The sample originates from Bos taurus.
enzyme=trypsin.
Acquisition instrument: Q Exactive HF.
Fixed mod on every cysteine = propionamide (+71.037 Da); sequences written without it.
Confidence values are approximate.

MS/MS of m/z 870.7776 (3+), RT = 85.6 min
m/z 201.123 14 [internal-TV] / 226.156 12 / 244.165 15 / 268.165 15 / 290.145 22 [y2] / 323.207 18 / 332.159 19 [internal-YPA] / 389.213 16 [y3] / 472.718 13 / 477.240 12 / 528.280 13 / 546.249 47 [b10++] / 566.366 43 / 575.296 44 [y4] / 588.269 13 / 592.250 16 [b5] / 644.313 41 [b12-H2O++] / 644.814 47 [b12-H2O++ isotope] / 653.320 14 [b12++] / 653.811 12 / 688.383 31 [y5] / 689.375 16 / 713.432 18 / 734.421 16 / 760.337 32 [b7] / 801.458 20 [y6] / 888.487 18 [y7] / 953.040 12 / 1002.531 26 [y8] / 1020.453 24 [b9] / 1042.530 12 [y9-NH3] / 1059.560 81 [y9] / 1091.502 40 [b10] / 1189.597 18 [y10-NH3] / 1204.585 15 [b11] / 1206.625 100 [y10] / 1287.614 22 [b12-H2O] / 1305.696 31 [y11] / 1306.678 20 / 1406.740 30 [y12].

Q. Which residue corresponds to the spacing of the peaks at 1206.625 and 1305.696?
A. Gap 99.071: valine (V), residue mass 99.068.

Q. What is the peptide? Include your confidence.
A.
  FGSHYPAPYAITVFGNSIIWVDR 99%

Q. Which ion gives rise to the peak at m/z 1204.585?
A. The identity of the m/z 1204.585 peak is b11: the first 11 residues (FGSHYPAPYAI), charge 1+.

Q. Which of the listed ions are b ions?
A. b5, b7, b9, b10, b11 and b12.

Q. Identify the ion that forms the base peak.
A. The peak at m/z 1206.625 is assigned to y10, which represents the last 10 residues (FGNSIIWVDR), charge 1+.

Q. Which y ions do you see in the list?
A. y2, y3, y4, y5, y6, y7, y8, y9, y10, y11 and y12.